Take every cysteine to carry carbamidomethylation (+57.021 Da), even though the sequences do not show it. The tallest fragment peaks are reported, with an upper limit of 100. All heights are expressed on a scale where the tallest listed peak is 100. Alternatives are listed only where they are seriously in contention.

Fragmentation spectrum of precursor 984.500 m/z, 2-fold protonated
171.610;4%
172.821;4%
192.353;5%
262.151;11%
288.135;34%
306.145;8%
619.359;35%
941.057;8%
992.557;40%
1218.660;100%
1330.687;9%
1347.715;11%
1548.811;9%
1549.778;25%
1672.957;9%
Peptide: ASFLSDQ[Deamidated]PEPYLPFLSR (fairly high)
Mods: deamidation on Q7 | Matched intensity: 88% | Order not shown by the fragments: A1-F3, S5-D6, P8-E9, P10-L12, P13-L15, S16-R17
Peak annotations: 262.151: y_2; 619.359: y_5; 992.557: y_8; 1218.660: y_10; 1347.715: y_11; 1549.778: y_13; 306.145: b_3; 1330.687: y_11-NH3; 288.135: b_3-H2O

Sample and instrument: Sample from Homo sapiens. Conditions of this sample: material: cultured cells; fraction: HILIC fraction 07. Enzyme used for proteolysis: trypsin. Fragmentation by HCD.